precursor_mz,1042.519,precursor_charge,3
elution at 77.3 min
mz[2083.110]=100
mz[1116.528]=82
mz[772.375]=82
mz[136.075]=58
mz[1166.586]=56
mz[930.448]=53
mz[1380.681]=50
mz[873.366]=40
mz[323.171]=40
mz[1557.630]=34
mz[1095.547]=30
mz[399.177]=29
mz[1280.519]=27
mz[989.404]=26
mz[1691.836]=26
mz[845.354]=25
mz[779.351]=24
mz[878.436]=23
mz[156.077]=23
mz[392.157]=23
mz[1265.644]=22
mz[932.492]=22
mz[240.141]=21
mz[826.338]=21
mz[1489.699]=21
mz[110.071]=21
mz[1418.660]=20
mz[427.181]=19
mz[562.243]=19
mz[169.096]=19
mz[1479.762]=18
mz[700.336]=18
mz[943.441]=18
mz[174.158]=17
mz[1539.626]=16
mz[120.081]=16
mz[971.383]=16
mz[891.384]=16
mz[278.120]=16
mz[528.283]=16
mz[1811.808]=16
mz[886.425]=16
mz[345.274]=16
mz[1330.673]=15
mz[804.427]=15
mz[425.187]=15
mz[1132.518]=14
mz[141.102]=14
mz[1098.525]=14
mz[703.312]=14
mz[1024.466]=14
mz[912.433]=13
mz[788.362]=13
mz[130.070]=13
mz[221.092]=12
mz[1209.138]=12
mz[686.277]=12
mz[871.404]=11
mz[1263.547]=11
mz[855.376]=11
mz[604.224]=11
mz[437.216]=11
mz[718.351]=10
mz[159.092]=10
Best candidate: GQVSADLHRELGGNPDVDVAYQYLSFFK
How sure: 0.85
Formula: C141H209N37O44
Monoisotopic mass: 3124.5254 Da
Intensity explained: 25%
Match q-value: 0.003
Measured neutral mass: 3124.535 Da
Termini: one end was not made by the enzyme
Residues the ladder does not order: G1-N14, P15-D16, Y23-L24, S25-K28
Ion assignments:
mz[2083.110]=100 (n/a)
mz[1116.528]=82 (n/a)
mz[772.375]=82 (n/a)
mz[136.075]=58 (Y immonium)
mz[1166.586]=56 (y9)
mz[930.448]=53 (n/a)
mz[1380.681]=50 (y11)
mz[873.366]=40 (n/a)
mz[323.171]=40 (n/a)
mz[1557.630]=34 (n/a)
mz[1095.547]=30 (y8)
mz[399.177]=29 (n/a)
mz[1280.519]=27 (n/a)
mz[989.404]=26 (n/a)
mz[1691.836]=26 (y14)
mz[845.354]=25 (n/a)
mz[779.351]=24 (n/a)
mz[878.436]=23 (n/a)
mz[156.077]=23 (n/a)
mz[392.157]=23 (n/a)
mz[1265.644]=22 (y10)
mz[932.492]=22 (y7)
mz[240.141]=21 (n/a)
mz[826.338]=21 (n/a)
mz[1489.699]=21 (n/a)
mz[110.071]=21 (H immonium)
mz[1418.660]=20 (n/a)
mz[427.181]=19 (int PDVD)
mz[562.243]=19 (n/a)
mz[169.096]=19 (n/a)
mz[1479.762]=18 (y12)
mz[700.336]=18 (n/a)
mz[943.441]=18 (n/a)
mz[174.158]=17 (n/a)
mz[1539.626]=16 (n/a)
mz[120.081]=16 (F immonium)
mz[971.383]=16 (n/a)
mz[891.384]=16 (n/a)
mz[278.120]=16 (n/a)
mz[528.283]=16 (y4)
mz[1811.808]=16 (n/a)
mz[886.425]=16 (n/a)
mz[345.274]=16 (n/a)
mz[1330.673]=15 (n/a)
mz[804.427]=15 (y6)
mz[425.187]=15 (n/a)
mz[1132.518]=14 (n/a)
mz[141.102]=14 (n/a)
mz[1098.525]=14 (n/a)
mz[703.312]=14 (n/a)
mz[1024.466]=14 (n/a)
mz[912.433]=13 (n/a)
mz[788.362]=13 (n/a)
mz[130.070]=13 (n/a)
mz[221.092]=12 (n/a)
mz[1209.138]=12 (n/a)
mz[686.277]=12 (n/a)
mz[871.404]=11 (n/a)
mz[1263.547]=11 (n/a)
mz[855.376]=11 (n/a)
mz[604.224]=11 (n/a)
mz[437.216]=11 (int ADLH)
mz[718.351]=10 (n/a)
mz[159.092]=10 (n/a)

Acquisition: The digest was prepared with trypsin.